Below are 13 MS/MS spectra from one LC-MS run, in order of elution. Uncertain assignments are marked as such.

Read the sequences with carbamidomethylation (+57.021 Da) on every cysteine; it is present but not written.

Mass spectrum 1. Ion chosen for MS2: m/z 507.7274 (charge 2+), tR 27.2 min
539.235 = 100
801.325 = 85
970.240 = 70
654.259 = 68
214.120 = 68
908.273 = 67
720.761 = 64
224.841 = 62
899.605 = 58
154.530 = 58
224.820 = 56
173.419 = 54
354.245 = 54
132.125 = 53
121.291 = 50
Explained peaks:
539.235: y4
654.259: y5
801.325: y6
214.120: b2
Best hit: VNFDGFCR 0.90
Intensity explained: 33%
Observed mass: 1013.440 Da
Order not fixed by the main ion series: V1-N2, G5-R8

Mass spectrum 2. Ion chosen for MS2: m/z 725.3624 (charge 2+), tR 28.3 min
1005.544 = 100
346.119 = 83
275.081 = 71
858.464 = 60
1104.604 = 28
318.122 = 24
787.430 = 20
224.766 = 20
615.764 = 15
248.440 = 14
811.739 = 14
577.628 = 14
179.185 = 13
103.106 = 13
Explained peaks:
787.430: y7
858.464: y8
1005.544: y9
1104.604: y10
275.081: b3
346.119: b4
318.122: a4
Best hit: CGGAVFAAEQQLAK 0.90
Intensity explained: 79%
Protein match: Muscle LIM protein Mlp84B (MLP84B, A0ABQ8TZW4)
Observed mass: 1448.710 Da
Order not fixed by the main ion series: C1-G3, A8-K14

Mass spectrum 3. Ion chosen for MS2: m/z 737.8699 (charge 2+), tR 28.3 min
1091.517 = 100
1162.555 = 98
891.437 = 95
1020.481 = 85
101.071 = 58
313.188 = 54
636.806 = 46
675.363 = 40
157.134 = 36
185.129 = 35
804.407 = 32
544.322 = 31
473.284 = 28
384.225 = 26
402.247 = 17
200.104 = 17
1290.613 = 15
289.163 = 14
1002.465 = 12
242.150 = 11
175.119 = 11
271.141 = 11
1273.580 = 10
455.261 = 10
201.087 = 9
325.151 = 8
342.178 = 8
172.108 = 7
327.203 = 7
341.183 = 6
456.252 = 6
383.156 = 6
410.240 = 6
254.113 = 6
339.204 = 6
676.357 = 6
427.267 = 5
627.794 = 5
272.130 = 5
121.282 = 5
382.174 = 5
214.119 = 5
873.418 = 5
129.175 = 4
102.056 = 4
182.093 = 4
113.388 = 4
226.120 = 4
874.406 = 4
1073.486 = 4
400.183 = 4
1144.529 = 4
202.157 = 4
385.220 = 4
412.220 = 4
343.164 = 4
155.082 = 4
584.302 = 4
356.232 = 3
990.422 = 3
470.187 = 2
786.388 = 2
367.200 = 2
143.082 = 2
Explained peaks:
175.119: y1
289.163: y2
402.247: y3
473.284: y4
544.322: y5
675.363: y6
804.407: y7
891.437: y8
1020.481: y9
1091.517: y10
1162.555: y11
1290.613: y12
185.129: b2
313.188: b3
384.225: b4
455.261: b5
584.302: b6
1002.465: b10
1073.486: b11
385.220: y3-NH3
786.388: y7-H2O
874.406: y8-NH3
1273.580: y12-NH3
636.806: y12-H2O^2
367.200: b4-NH3
157.134: a2
356.232: a4
427.267: a5
143.082: internal AA
172.108: internal QA-CO
200.104: internal QA
201.087: internal AE
242.150: internal LQ
271.141: internal QAA
400.183: internal QAAE
101.071: immonium Q
102.056: immonium E
Best hit: ALQAAESEMAALNR 0.99
Intensity explained: 87%
Observed mass: 1473.725 Da
Order not fixed by the main ion series: A1-L2

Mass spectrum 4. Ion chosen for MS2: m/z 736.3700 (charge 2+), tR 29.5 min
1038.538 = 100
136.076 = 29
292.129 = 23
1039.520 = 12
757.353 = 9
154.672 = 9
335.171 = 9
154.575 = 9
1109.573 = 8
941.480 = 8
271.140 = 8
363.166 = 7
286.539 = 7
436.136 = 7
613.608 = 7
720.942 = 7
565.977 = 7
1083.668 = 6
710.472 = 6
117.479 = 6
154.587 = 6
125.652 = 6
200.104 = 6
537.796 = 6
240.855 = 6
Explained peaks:
757.353: y7
941.480: y9
1038.538: y10
1109.573: y11
292.129: b3
363.166: b4
335.171: a4
200.104: internal GAA
136.076: immonium Y
Best hit: AYGAAPALAYGAGYR 0.90
Intensity explained: 63%
Protein match: Uncharacterized protein (ANN_16830, A0ABQ8SS04)
Observed mass: 1470.725 Da
Order not fixed by the main ion series: A1-G3, A7-L8, A9-R15

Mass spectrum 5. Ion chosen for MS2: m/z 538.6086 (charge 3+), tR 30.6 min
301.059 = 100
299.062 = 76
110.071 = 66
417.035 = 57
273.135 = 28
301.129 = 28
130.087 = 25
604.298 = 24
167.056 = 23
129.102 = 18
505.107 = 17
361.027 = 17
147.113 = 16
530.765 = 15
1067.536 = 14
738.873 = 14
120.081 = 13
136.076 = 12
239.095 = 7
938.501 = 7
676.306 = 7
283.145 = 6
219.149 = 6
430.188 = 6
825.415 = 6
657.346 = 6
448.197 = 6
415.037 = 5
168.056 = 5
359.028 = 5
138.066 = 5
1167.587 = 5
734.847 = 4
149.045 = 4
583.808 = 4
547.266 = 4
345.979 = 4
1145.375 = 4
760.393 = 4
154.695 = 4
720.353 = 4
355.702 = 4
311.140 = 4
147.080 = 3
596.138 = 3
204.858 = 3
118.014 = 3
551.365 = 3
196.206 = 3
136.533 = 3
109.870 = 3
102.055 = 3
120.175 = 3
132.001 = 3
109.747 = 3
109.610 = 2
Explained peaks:
147.113: y1
355.702: y5^2
825.415: y6
938.501: y7
1067.536: y8
583.808: y9^2
657.346: y10^2
738.873: y11^2
301.129: b2
448.197: b3
547.266: b4
676.306: b5
530.765: b8^2
604.298: b9^2
129.102: y1-H2O
130.087: y1-NH3
147.080: y2-NH3^2
430.188: b3-H2O
273.135: a2
283.145: internal YF-CO
311.140: internal YF
102.055: immonium E
110.071: immonium H
120.081: immonium F
136.076: immonium Y
Best hit: HYFVELDRFPYK 0.99
Intensity explained: 46%
Observed mass: 1612.804 Da
Order not fixed by the main ion series: P10-Y11

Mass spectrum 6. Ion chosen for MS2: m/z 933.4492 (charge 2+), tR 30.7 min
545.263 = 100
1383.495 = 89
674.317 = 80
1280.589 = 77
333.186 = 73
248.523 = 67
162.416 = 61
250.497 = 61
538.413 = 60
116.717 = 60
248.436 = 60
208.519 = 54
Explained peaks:
333.186: y3
545.263: y5
674.317: y6
1280.589: y12
Best hit: SGDVVQGSYSLVEPDGTR 0.60
Observed mass: 1864.884 Da

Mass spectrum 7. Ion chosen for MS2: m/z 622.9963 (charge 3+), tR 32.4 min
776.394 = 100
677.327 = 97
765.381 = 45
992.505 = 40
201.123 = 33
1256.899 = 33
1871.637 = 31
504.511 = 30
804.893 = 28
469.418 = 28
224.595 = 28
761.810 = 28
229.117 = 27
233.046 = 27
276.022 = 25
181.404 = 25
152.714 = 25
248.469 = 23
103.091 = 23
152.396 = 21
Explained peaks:
677.327: y6
776.394: y7
765.381: b8
992.505: b10
Best hit: VAHALESGLNVVACIGEK 0.60
Observed mass: 1865.967 Da

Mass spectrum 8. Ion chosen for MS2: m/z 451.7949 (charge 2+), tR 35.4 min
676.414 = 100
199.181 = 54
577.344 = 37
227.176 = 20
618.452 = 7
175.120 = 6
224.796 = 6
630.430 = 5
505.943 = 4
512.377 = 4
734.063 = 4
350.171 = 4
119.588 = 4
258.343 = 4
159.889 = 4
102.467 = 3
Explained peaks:
175.120: y1
577.344: y5
676.414: y6
227.176: b2
199.181: a2
Best hit: LIVGVFVR 0.90
Intensity explained: 82%
Protein match: LIM zinc-binding domain-containing protein (ANN_15074, A0ABQ8SZM6)
Observed mass: 901.575 Da
Order not fixed by the main ion series: G4-V7

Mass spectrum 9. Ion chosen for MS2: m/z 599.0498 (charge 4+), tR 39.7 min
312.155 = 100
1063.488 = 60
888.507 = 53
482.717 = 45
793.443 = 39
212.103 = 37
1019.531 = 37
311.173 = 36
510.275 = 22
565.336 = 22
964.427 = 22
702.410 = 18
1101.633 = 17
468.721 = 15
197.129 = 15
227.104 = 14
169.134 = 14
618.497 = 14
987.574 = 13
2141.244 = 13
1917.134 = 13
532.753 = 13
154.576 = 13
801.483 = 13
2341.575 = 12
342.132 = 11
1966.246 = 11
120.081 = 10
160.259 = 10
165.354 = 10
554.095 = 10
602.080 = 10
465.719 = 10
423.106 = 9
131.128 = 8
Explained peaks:
565.336: y5
793.443: y7
1019.531: y9
510.275: y9^2
964.427: b8
482.717: b8^2
1063.488: b9
312.155: internal PVD
342.132: internal DPE
120.081: immonium F
Best hit: IQHHDADFVPVDPEDIFLASK 0.90
Intensity explained: 48%
Observed mass: 2392.170 Da
Order not fixed by the main ion series: I1-F8, P10-D12, P13-E14, D15-I16, F17-K21

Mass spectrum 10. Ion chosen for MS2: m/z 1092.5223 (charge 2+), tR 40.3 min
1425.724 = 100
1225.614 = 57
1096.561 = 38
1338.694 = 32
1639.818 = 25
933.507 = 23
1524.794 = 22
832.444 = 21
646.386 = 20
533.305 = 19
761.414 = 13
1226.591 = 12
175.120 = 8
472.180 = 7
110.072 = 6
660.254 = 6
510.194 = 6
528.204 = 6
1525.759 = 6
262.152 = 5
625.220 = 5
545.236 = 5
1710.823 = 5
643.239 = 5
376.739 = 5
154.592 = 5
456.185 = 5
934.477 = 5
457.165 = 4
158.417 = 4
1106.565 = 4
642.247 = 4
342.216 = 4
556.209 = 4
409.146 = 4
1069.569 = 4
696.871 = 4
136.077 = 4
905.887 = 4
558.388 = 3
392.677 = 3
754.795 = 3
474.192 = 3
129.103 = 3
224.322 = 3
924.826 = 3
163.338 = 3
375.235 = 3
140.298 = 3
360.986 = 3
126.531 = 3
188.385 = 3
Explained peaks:
175.120: y1
262.152: y2
375.235: y3
533.305: y5
646.386: y6
761.414: y7
832.444: y8
933.507: y9
1096.561: y10
1225.614: y11
1338.694: y12
1425.724: y13
1524.794: y14
1639.818: y15
1710.823: y16
474.192: b6
545.236: b7
660.254: b8
456.185: b6-H2O
457.165: b6-NH3
528.204: b7-NH3
642.247: b8-H2O
643.239: b8-NH3
136.077: immonium Y
Best hit: STGGGNADVSIEYTADLSALSR 0.99
Intensity explained: 78%
Protein match: Paramyosin (A0A2P0XJ16)
Observed mass: 2183.030 Da
Order not fixed by the main ion series: S1-N6, S18-A19

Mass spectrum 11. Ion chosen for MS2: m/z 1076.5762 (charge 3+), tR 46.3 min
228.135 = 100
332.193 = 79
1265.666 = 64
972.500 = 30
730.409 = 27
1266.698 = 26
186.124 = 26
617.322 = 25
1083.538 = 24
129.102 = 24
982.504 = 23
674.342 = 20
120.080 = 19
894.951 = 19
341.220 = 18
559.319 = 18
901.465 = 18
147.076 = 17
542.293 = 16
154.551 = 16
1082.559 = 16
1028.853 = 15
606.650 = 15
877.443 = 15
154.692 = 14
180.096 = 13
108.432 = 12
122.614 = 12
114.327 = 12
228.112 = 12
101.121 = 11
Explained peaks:
147.076: y1
332.193: y3
559.319: y5
674.342: y6
901.465: y8
972.500: y9
228.135: b2
341.220: b3
617.322: b5
730.409: b6
1265.666: b11
542.293: y5-NH3
1082.559: y10-H2O
1083.538: y10-NH3
186.124: internal GK
120.080: immonium F
Best hit: INLFEILGEHVPPEVVNNLQAQVDQVGKQ 0.90
Intensity explained: 68%
Protein match: DUF4168 domain-containing protein (ANN_13780, A0ABQ8SW18)
Observed mass: 3226.707 Da
Order not fixed by the main ion series: I1-N2, F4-E5, L7-V11, P12-Q20, Q22-V23, Q25-V26, G27-K28

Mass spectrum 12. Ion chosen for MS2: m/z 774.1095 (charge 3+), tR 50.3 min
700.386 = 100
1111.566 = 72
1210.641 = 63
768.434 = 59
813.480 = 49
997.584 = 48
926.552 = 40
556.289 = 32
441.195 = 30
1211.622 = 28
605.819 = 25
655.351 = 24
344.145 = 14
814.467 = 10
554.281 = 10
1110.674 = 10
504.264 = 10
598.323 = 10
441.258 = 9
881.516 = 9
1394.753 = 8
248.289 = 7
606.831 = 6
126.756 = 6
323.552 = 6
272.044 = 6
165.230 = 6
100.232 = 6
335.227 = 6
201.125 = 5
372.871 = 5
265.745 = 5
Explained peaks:
700.386: y6
813.480: y7
926.552: y8
997.584: y9
1110.674: y10
1210.641: b12
605.819: b12^2
1394.753: b14
768.434: prec-NH3^3
344.145: internal IDD
441.195: internal PIDD
554.281: internal PIDDL
Best hit: RGVGVDGLIDDIIAILPIDDLK 0.60
Observed mass: 2319.307 Da

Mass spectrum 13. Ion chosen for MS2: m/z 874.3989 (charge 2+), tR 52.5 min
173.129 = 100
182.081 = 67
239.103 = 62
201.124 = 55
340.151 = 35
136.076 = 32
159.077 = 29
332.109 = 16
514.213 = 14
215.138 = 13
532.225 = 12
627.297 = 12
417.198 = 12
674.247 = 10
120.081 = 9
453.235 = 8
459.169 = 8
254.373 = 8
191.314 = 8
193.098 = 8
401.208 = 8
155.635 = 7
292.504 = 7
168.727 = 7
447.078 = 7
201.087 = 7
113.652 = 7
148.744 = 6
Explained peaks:
182.081: y1
239.103: y2
340.151: y3
453.235: y4
201.124: b2
417.198: b4
532.225: b5
514.213: b5-H2O
627.297: b6-H2O
173.129: a2
159.077: internal TG
201.087: internal AE
215.138: internal IT
332.109: internal TDD
459.169: internal DDLD
120.081: immonium F
136.076: immonium Y
Best hit: SITDDLDSTFAELTGY 0.90
Intensity explained: 85%
Protein match: Per a 7.02 allergen (A0A2P0XIF1)
Observed mass: 1746.783 Da
Order not fixed by the main ion series: S1-I2, T3-D4, L6-E12

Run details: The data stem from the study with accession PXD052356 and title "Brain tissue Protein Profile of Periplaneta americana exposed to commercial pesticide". The sample under study is from Periplaneta americana. Proteome of brain tissue from American cockroaches killed by exposure to a commercial pesticide (Laxman Rekha) was profiled to identify proteins expressed under pesticide stress. A single pooled brain lysate from treated insects was analysed. Recorded for this sample: material: brain tissue; treatment: commercial pesticide (Laxman Rekha). Digested with trypsin. Measured on Q Exactive (HCD).